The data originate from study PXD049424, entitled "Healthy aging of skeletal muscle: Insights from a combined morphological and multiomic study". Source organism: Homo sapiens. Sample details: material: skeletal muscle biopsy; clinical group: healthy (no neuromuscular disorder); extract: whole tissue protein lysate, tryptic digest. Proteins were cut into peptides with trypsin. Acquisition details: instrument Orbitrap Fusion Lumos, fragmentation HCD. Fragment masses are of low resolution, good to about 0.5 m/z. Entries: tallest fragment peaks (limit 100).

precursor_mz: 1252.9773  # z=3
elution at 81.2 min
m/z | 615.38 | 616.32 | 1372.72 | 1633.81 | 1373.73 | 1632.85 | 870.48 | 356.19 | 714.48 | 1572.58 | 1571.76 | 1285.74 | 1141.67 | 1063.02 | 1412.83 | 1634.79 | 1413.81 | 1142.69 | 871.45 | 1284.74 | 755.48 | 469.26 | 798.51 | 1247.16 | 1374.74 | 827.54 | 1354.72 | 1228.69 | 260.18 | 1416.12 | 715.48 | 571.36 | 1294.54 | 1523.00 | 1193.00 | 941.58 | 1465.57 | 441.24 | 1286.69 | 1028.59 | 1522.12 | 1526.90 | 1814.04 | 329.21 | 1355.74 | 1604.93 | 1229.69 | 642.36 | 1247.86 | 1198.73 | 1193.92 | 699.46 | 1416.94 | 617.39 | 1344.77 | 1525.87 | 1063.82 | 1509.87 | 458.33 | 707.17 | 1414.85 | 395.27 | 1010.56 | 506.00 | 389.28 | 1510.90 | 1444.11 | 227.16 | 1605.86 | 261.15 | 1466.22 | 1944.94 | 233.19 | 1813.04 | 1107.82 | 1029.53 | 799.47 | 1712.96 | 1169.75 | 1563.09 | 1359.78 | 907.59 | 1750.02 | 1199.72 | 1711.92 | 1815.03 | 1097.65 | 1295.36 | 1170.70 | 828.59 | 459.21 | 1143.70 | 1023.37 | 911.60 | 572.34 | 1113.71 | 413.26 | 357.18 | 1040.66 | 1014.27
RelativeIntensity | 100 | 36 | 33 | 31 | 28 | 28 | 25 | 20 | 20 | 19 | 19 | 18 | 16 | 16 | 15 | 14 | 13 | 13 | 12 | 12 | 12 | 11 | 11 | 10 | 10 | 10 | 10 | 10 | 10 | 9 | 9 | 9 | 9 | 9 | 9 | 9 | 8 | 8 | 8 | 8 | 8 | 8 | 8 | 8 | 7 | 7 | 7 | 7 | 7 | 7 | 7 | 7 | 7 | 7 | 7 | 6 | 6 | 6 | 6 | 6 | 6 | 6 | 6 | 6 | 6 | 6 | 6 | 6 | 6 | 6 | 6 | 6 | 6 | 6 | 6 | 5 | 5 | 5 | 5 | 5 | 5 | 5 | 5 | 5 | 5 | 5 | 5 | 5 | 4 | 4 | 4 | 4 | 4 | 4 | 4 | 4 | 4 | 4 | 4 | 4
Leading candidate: RGDEIALDASISGSPYPTITWIKDEN[Deamidated]VIVPEEIK
Certainty: 40%
Not ruled out: other (60%)
Measured neutral mass: 3755.910 Da
Interpreted peaks:
* 260.18 = y2
* 329.21 = b3
* 389.28 = y3
* 441.24 = b4-NH3
* 458.33 = b4
* 571.36 = b5
* 572.34 = b5 M+1
* 615.38 = y5
* 616.32 = y5 M+1
* 642.36 = b6
* 714.48 = y6
* 715.48 = y6 M+1
* 755.48 = b7
* 827.54 = y7
* 828.59 = y7 M+1
* 870.48 = b8
* 871.45 = b8 M+1
* 941.58 = b9
* 1010.56 = b10-H2O
* 1028.59 = b10
* 1029.53 = b10 M+1
* 1063.02 = y18++ or y29+++
* 1141.67 = b11
* 1142.69 = b11 M+1
* 1193.00 = y20++
* 1228.69 = b12
* 1229.69 = b12 M+1
* 1247.16 = precursor-H2O+++
* 1285.74 = y11 or b13
* 1294.54 = b24++
* 1344.77 = a14
* 1354.72 = b14-H2O
* 1372.72 = b14
* 1373.73 = b14 M+1
* 1413.81 = y12
* 1414.85 = y12 M+1
* 1416.12 = b26++
* 1465.57 = b27++
* 1509.87 = y13-NH3
* 1510.90 = y13-NH3 M+1
* 1522.12 = b28++
* 1526.90 = y13
* 1571.76 = b29++
* 1632.85 = b16
* 1633.81 = b16 M+1
* 1711.92 = b17-H2O
* 1712.96 = y14
* 1813.04 = b18-H2O
* 1814.04 = y15
* 1815.03 = y15 M+1